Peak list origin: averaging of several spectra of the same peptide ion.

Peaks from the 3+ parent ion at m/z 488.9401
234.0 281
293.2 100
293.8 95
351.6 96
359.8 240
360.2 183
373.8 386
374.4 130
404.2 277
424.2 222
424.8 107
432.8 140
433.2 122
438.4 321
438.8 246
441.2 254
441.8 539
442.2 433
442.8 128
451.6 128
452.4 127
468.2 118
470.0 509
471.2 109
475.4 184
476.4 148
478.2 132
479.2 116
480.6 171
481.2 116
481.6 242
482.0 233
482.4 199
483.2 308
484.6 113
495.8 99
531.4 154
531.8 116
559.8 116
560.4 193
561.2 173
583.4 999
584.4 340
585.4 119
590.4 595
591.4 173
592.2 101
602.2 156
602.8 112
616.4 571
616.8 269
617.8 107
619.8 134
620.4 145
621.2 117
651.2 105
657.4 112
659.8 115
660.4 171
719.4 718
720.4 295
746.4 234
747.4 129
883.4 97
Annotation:
583.4: b(5)
719.4: y(7)
590.4: y(6)
616.4: b(11)++
441.8: y(8)++
373.8: b(6)++
584.4: b(5) M+1
438.4: b(7)++
483.2: p-H2O+++
720.4: y(7) M+1
234.0: y(2)
404.2: y(4)
746.4: b(6)
475.4: y(5)
360.2: y(7)++
591.4: y(6) M+1
531.4: b(9)++
747.4: b(6) M+1
559.8: b(10)++
659.8: b(12)++
495.8: b(8)++
Candidates:
1) RLISLYEDAGISK | secure, 99%
Modified residues: none | Cleavages seen: 8 of 12 | Order not shown by the fragments: R1-L5

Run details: The biological source of the sample is Danio rerio. Precursor fragmentation: CID. The fragment scans are low resolution (about ±0.5 m/z).